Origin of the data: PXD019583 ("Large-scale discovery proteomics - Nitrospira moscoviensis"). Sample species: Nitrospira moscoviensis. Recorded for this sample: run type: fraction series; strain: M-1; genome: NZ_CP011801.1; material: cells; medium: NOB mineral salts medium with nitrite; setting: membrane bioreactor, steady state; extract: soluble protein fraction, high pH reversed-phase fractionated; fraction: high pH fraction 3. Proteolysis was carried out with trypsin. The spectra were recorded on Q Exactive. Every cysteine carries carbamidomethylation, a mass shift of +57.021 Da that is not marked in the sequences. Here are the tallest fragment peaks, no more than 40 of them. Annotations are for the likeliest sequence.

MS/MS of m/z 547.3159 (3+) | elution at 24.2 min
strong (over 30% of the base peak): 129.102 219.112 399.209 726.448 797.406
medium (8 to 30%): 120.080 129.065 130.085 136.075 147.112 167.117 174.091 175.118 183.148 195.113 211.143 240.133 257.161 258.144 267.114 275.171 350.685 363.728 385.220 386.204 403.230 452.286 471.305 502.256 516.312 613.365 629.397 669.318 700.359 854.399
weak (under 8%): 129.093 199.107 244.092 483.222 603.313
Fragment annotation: 129.102 (y1-H2O), 726.448 (y6), 516.312 (y4), 363.728 (y6^2), 147.112 (y1), 629.397 (y5), 386.204 (y3-NH3), 258.144 (y2-NH3), 257.161 (y2-H2O), 385.220 (y3-H2O), 130.085 (y1-NH3), 275.171 (y2), 613.365 (b5), 452.286 (PLLQ internal), 403.230 (y3)
Best match: KLNEKEATPLLQQK [99%]
Chemical formula: C72H126N20O23
Cleavages seen: 7 of 13
Protein's organism: Nitrospira moscoviensis
Neutral mass: 1638.926 Da
Residues whose order the peaks leave open: K1-K5, E6-T8